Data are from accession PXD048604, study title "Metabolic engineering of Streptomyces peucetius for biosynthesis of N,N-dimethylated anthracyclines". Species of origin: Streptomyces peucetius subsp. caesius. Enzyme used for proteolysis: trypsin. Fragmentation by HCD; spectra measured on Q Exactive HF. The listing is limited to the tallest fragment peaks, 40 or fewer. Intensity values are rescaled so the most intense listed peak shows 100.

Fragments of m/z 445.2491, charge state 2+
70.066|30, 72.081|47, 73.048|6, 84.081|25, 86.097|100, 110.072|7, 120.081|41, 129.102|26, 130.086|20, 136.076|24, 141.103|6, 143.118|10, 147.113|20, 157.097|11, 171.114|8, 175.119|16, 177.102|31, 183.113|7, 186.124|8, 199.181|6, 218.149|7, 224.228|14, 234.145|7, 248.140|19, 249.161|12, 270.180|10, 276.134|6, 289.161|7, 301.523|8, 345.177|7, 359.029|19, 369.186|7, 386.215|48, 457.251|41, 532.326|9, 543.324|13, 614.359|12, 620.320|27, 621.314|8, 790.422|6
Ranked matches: {"VGLYAPGGR": "99%"}
Modified residues: none
Chemical formula: C40H64N12O11
Monoisotopic mass: 888.4818 Da
Precursor mass error: +2.1 ppm
Cleavages seen: 7 of 8
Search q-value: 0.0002
From protein: Histidinol dehydrogenase (hisD, A0ABY6IKK9)
Protein's organism: Streptomyces peucetius
Precursor neutral mass: 888.484 Da
Peaks accounted for:
70.066|30 <immonium P>, 72.081|47 <immonium V>, 73.048|6 <n/a>, 84.081|25 <n/a>, 86.097|100 <immonium L/I>, 110.072|7 <n/a>, 120.081|41 <n/a>, 129.102|26 <a2>, 130.086|20 <n/a>, 136.076|24 <immonium Y>, 141.103|6 <n/a>, 143.118|10 <int(GL-CO)>, 147.113|20 <n/a>, 157.097|11 <b2>, 171.114|8 <int(GL)>, 175.119|16 <y1>, 177.102|31 <n/a>, 183.113|7 <n/a>, 186.124|8 <n/a>, 199.181|6 <n/a>, 218.149|7 <n/a>, 224.228|14 <n/a>, 234.145|7 <n/a>, 248.140|19 <n/a>, 249.161|12 <n/a>, 270.180|10 <b3>, 276.134|6 <n/a>, 289.161|7 <y3>, 301.523|8 <n/a>, 345.177|7 <n/a>, 359.029|19 <n/a>, 369.186|7 <y4-NH3>, 386.215|48 <y4>, 457.251|41 <y5>, 532.326|9 <n/a>, 543.324|13 <n/a>, 614.359|12 <n/a>, 620.320|27 <y6>, 621.314|8 <n/a>, 790.422|6 <y8>